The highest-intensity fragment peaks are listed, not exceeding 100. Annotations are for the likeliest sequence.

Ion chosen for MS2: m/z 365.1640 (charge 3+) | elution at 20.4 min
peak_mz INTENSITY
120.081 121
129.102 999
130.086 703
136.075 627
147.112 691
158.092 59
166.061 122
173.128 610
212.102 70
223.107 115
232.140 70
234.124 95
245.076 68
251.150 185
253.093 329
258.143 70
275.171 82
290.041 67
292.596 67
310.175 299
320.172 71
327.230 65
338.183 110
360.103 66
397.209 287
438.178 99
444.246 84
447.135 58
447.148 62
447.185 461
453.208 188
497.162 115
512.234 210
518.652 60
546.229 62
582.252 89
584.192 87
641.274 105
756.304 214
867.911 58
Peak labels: 129.102 y1-H2O+ | 130.086 y1-NH3+ | 136.075 immonium Y | 147.112 y1+ | 173.128 a2+ | 245.076 int DE | 251.150 int IH | 253.093 int HD | 310.175 y2+ | 320.172 b3-H2O+ | 338.183 b3+ | 360.103 int DED | 397.209 y3+ | 438.178 y7-H2O++ | 447.135 int DEDS | 447.185 y7++ | 453.208 b4+ | 497.162 int HDED | 512.234 y4+ | 582.252 b5+ | 641.274 y5+ | 756.304 y6+
Assignment: SIHDEDSYK
Assignment confidence: confident
Close rivals: -
Modifications: none
Molecular formula: C46H68N12O19
Share of listed intensity explained: 82%
Bond coverage: 7 of 8
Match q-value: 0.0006
Observed mass: 1092.470 Da

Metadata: The sample material stems from Marchantia polymorpha. Digestion enzyme: trypsin. MS2 spectra: HCD, acquired on Orbitrap Exploris 480.